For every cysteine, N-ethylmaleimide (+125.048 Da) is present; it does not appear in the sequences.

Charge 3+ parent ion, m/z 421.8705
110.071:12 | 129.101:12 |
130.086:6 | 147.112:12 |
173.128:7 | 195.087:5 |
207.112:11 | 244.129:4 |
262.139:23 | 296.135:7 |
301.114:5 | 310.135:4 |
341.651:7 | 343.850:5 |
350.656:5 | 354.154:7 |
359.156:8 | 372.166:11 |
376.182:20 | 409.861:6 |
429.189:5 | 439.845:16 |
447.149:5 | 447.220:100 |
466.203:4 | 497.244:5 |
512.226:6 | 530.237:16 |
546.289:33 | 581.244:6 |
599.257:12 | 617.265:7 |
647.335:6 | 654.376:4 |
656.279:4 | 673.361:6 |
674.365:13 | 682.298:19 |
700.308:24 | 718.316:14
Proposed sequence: SFHGTSTVANDK - 0.99
Modified residues: none; Molecular formula: C53H82N16O20; Calculated mass: 1262.5891 Da; Share of listed intensity explained: 77%; Cleavages seen: 9 of 11; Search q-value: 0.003; Cleavage: one end was not made by the enzyme
Identified fragments: 110.071 = imm H; 129.101 = y1-H2O; 130.086 = y1-NH3; 147.112 = y1; 195.087 = int(HG); 207.112 = a2; 244.129 = y2-H2O; 262.139 = y2; 296.135 = int(HGT); 301.114 = int(AND); 350.656 = b7-H2O^2; 354.154 = b3-H2O; 359.156 = y3-NH3; 372.166 = b3; 376.182 = y3; 429.189 = b4; 447.220 = y4; 512.226 = b5-H2O; 530.237 = b5; 546.289 = y5; 599.257 = b6-H2O; 617.265 = b6; 647.335 = y6; 700.308 = b7-H2O; 718.316 = b7

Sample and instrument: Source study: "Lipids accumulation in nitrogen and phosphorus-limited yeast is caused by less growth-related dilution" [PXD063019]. The study's record names Yarrowia lipolytica and Rhodotorula toruloides. Sample details: strain: IFO0880; material: cells; method: label-free data-dependent acquisition, Orbitrap Fusion Lumos. Digestion was done with trypsin. The peptide ions were fragmented by HCD.